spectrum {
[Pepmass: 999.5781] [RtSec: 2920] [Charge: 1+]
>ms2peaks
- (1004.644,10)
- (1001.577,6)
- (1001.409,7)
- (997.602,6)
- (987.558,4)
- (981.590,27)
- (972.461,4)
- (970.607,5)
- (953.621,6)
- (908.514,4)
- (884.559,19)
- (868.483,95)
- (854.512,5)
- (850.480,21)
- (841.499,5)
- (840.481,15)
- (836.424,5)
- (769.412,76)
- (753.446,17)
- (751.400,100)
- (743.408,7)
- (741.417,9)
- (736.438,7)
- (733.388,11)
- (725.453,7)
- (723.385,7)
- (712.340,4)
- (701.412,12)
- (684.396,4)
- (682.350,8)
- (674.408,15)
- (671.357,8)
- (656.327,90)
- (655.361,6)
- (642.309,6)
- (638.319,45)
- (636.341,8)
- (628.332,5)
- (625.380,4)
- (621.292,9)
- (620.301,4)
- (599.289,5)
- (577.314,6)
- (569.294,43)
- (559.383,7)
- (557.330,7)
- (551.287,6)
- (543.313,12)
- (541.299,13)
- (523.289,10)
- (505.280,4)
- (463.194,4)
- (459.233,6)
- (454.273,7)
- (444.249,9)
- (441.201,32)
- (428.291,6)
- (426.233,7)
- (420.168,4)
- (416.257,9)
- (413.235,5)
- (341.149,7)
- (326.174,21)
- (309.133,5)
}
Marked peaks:
559.383,y5
674.408,y6 +D
884.559,y8 +PL
326.174,b3 +DPL
441.201,b4 +D
569.294,b5 +K
656.327,b6 +S
769.412,b7 +I
868.483,b8 +V
551.287,b5-H2O
638.319,b6-H2O
751.400,b7-H2O
850.480,b8-H2O
541.299,a5
628.332,a6
741.417,a7
840.481,a8
428.291,int. KSIV
444.249,int. LDKS
454.273,int. PLDK
Candidate: DPLDKSIVI
Match probability: 99%
PTMs: none
Mass error: +6.0 ppm
Matched intensity: 67%
From protein: 116 kDa U5 small nuclear ribonucleoprotein component (EFTUD2, Q15029)
Species: Homo sapiens
Order not fixed by the main ion series: P2-L3

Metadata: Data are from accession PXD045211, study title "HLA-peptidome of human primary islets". Sample species: Homo sapiens. Recorded for this sample: material: pancreatic islets; clinical group: non-diabetic donor; treatment: none (untreated); extract: HLA class I-bound peptides (W6/32 immunoprecipitation). Undigested sample; no protease applied. Which instrument? timsTOF SCP.